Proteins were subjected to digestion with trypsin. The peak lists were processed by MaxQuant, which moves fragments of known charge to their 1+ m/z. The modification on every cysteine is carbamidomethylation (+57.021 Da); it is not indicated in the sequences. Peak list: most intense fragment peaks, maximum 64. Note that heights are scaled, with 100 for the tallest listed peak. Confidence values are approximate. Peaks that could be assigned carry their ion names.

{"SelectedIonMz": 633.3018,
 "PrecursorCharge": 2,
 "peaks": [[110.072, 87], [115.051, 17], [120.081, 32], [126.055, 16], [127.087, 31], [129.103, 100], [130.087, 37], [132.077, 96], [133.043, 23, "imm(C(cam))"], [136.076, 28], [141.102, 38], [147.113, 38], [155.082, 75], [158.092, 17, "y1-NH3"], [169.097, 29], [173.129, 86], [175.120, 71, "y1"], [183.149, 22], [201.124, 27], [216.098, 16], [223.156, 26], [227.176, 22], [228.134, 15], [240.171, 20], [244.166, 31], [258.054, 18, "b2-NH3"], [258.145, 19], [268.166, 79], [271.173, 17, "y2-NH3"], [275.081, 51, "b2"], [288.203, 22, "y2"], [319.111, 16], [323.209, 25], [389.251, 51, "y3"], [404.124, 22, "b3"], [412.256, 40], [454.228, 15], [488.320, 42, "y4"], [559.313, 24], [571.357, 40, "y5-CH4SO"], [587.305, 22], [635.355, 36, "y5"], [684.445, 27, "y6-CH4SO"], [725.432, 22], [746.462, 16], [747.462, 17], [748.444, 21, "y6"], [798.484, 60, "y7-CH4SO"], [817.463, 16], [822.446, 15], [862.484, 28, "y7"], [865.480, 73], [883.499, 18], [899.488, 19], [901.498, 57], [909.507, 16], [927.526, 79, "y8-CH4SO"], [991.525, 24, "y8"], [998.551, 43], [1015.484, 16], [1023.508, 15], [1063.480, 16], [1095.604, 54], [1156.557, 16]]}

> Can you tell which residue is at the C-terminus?
It is arginine (R).

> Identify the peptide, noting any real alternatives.
NCENLM(ox)VTLR
P(correct): 0.99